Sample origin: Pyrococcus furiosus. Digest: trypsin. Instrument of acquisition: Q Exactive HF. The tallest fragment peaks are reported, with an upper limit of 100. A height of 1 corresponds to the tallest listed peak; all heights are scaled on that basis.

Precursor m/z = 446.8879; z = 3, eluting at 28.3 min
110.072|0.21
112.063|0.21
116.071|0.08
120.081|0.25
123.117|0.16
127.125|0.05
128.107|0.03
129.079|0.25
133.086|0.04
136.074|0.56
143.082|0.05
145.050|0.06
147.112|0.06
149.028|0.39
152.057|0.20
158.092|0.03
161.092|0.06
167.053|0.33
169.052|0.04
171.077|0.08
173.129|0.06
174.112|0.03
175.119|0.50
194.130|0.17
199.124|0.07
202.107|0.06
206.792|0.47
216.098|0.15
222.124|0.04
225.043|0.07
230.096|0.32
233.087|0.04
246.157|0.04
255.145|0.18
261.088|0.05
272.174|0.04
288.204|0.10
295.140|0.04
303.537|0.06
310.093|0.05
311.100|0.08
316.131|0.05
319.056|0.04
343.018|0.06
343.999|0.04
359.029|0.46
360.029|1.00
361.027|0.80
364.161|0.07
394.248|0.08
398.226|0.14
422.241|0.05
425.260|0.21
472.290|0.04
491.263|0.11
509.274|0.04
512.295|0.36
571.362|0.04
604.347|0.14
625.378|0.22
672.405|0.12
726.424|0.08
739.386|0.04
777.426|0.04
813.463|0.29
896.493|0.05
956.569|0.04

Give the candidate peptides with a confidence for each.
{"TNYM(ox)STLSHLR": 0.99}

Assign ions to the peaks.
110.07 is imm H, 136.07 is imm Y, 158.09 is y1-NH3, 175.12 is y1, 216.10 is b2, 288.20 is y2, 398.23 is y7-H2O++, 425.26 is y3, 512.30 is y4, 625.38 is y5, 726.42 is y6, 813.46 is y7, 896.49 is y8-CH4SO

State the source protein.
DNA-directed RNA polymerase subunit beta (PF1564, Q8U0M3), residues 427 to 437.

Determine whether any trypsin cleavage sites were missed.
No.

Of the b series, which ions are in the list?
b2.